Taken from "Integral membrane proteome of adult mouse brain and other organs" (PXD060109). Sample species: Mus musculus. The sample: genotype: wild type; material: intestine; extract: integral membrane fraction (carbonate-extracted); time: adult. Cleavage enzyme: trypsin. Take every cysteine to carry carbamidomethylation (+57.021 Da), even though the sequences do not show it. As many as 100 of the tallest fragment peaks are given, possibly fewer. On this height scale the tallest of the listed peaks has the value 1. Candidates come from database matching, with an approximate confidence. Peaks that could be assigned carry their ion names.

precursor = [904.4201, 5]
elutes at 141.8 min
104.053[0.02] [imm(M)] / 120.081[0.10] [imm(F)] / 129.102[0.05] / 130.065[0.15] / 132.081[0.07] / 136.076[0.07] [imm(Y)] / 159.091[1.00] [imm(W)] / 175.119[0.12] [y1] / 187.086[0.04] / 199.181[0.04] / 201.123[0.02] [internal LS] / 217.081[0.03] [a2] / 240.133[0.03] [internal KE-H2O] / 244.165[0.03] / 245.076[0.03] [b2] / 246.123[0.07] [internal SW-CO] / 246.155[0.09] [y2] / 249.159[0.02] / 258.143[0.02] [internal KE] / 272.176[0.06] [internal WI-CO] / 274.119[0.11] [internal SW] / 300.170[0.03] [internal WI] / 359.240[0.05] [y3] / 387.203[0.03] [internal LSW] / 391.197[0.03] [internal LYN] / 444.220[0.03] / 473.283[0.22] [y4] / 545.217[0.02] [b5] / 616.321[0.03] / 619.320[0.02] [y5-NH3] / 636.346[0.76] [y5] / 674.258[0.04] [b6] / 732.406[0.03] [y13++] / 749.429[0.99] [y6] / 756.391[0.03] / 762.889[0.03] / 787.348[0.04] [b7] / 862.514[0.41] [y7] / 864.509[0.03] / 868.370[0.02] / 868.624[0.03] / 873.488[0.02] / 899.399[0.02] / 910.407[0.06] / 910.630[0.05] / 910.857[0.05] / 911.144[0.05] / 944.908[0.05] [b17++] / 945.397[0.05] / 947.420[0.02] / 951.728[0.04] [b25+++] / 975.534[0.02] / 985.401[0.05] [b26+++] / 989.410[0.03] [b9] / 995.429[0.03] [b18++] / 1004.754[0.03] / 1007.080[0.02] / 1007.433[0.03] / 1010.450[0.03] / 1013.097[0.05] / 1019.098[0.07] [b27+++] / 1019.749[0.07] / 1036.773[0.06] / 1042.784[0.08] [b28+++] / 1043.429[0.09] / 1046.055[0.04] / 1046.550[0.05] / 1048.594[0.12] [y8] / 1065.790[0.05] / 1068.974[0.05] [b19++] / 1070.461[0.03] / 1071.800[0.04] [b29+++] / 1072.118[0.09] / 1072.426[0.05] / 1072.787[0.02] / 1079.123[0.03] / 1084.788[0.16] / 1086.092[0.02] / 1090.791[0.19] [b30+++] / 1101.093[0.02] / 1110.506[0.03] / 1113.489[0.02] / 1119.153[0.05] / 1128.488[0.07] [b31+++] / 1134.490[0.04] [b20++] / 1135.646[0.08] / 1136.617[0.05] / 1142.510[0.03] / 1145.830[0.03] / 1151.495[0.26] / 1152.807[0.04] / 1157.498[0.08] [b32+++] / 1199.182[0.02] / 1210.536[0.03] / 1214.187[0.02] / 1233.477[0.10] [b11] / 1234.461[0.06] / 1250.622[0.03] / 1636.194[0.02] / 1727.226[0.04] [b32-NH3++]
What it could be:
* DEDGKELSDEDIRAEADTFMFEGHDTTASGLSWILYNLAR - 99%
PTMs: none
Calculated monoisotopic mass: 4517.0605 Da
Neutral mass: 4517.064 Da
Order not shown by the fragments: D1-E2, D3-K5, S8-D9, E10-D11, I12-D17, F21-D25